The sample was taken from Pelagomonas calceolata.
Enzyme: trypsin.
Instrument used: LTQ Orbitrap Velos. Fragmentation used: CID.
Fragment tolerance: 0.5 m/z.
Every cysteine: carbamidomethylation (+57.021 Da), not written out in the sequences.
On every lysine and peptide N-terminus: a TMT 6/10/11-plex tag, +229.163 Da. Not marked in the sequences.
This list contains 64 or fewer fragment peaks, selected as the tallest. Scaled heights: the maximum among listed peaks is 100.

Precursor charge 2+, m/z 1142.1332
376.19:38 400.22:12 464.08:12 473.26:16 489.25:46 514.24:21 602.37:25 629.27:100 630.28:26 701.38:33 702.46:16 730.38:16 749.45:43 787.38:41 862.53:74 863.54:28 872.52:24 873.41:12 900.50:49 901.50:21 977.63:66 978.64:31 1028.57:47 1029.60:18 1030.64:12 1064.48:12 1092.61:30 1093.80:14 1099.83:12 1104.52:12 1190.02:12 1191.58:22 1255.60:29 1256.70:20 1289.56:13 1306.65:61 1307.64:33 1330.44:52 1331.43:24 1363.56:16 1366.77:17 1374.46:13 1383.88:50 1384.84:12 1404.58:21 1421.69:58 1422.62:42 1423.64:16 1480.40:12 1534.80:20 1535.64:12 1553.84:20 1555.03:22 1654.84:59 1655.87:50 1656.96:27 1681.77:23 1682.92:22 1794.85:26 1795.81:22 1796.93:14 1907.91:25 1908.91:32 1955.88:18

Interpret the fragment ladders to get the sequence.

Converting the precursor at m/z 1142.1332 (2+) to neutral mass gives 2282.252 Da.

Starting from water plus a proton (19.018), the y series reads from the C-terminus:
y1 376.19: +357.17 = K(+229.16)
y2 489.25: +113.06 = L/I
y3 602.37: +113.12 = L/I
y4 749.45: +147.08 = F
y5 862.53: +113.08 = L/I
y6 977.63: +115.10 = D
y7 1092.61: +114.98 = D
y8 1255.60: +162.99 = Y
y9 1383.88: +128.28 = Q
y11 1553.84: +169.96 = a gap, perhaps A + V, or G + L/I
y12 1654.84: +101.00 = T
From the last y ion to the whole peptide (MH+): 628.42 = a stretch that the mass alone does not identify

b-ion ladder, read starting at the N-terminus, from a single proton (1.007):
b2 400.22: +399.21 = a gap, perhaps A + V, or G + L/I, after taking off the terminal +229.16
b3 514.24: +114.02 = N
b4 629.27: +115.03 = D
b5 730.38: +101.11 = T
b6 787.38: +57.00 = G
b7 900.50: +113.12 = L/I
b8 1028.57: +128.07 = Q
b9 1191.58: +163.01 = Y
b10 1306.65: +115.07 = D
b11 1421.69: +115.04 = D
b12 1534.80: +113.11 = L/I
b13 1681.77: +146.97 = F
b14 1794.85: +113.08 = L/I
b15 1907.91: +113.06 = L/I
Spacing between the final b ion and MH+ minus water: 357.34 = K(+229.16)

These singly charged ions give only part of the sequence: [399.21 Da]NDTGLQYDDLFLLK. Each L may be isoleucine.

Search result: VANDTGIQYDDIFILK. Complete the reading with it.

The gap of 399.21 is [TMT6plex]-VA, calculated 399.268.
The peptide's calculated mass is 2282.256 Da.

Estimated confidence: confident
Matched peaks: 376.19 y1, 400.22 b2, 489.25 y2, 514.24 b3, 602.37 y3, 629.27 b4, 630.28 b4 isotope, 730.38 b5, 749.45 y4, 787.38 b6, 862.53 y5, 863.54 y5 isotope, 872.52 a7, 900.50 b7, 901.50 b7 isotope, 977.63 y6, 978.64 y6 isotope, 1028.57 b8, 1029.60 b8 isotope, 1092.61 y7, 1093.80 y7 isotope, 1191.58 b9, 1255.60 y8, 1256.70 y8 isotope, 1289.56 b10-NH3, 1306.65 b10, 1307.64 b10 isotope, 1366.77 y9-NH3, 1383.88 y9, 1384.84 y9 isotope, 1404.58 b11-NH3, 1421.69 b11, 1422.62 b11 isotope, 1534.80 b12, 1535.64 b12 isotope, 1553.84 y11, 1555.03 y11 isotope, 1654.84 y12, 1655.87 y12 isotope, 1681.77 b13, 1682.92 b13 isotope, 1794.85 b14, 1795.81 b14 isotope, 1907.91 b15, 1908.91 b15 isotope